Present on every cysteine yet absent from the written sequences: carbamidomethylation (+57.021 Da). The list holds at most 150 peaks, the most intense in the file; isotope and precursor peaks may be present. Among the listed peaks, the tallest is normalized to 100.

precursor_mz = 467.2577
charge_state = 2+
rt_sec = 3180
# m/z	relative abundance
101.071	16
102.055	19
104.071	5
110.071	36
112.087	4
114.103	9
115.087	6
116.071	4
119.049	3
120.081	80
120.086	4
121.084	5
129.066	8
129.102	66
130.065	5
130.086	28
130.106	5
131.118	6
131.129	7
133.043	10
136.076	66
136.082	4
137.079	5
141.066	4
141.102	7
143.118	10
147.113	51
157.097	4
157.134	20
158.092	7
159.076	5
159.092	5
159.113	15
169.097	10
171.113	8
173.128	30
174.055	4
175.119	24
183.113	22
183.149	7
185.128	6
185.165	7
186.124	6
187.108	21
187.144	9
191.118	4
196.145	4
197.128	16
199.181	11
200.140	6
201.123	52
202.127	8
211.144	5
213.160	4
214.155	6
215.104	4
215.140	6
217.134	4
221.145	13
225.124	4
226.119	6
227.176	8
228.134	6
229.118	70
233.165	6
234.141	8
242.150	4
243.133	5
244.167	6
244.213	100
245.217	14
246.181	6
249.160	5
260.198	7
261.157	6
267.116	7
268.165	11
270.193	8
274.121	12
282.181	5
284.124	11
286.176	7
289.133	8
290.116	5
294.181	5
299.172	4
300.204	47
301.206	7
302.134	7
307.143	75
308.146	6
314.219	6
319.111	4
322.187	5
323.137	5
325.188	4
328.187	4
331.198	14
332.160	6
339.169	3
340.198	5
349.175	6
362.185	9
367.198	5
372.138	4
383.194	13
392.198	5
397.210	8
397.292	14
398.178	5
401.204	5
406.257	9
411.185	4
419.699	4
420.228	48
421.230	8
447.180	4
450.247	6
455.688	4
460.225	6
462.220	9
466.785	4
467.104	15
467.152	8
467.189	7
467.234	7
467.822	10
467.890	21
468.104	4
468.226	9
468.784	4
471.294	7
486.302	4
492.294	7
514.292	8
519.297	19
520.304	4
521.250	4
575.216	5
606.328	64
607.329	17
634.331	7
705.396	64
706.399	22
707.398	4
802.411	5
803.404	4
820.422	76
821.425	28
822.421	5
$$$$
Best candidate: IDVSVLCK (confidence 0.99)
Modified residues: only the fixed ones
Theoretical neutral mass: 932.5001 Da
Intensity explained: 41%
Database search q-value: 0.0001
Protein match: Uncharacterized protein (EHI_151280, C4LSH1)
Position in protein: 268-275
Observed mass: 932.501 Da
Residues whose order the peaks leave open: none
Marked peaks: y1-18 (129.10) | y1-17 (130.09) | y1-18 M+1 (130.11) | immonium C(cam) (133.04) | y1 (147.11) | a2 (201.12) | a2 M+1 (202.13) | b2 (229.12) | int VSV-18 (268.17) | int DVS-18 (284.12) | int VSV (286.18) | y2-18 (289.13) | y2-17 (290.12) | int DVS (302.13) | y2 (307.14) | y2 M+1 (308.15) | b3 (328.19) | b4-18 (397.21) | int DVSV (401.20) | y3 (420.23) | y3 M+1 (421.23) | int SVLC (460.23) | b5 (514.29) | y4 (519.30) | y4 M+1 (520.30) | y5 (606.33) | y5 M+1 (607.33) | y6 (705.40) | y6 M+1 (706.40) | y6 M+2 (707.40) | y7-18 (802.41) | y7-17 (803.40) | y7 (820.42) | y7 M+1 (821.43)

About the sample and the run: The sample under study is from Entamoeba histolytica HM-1:IMSS. Experimental condition: strain: HM-1:IMSS; material: trophozoites; genotype: empty vector (pEhEx-HA mock); treatment: DSP crosslinking; medium: BIS medium; extract: anti-HA co-immunoprecipitation eluate. Peptides were generated by digestion with trypsin. Spectrometer: Orbitrap Fusion Lumos.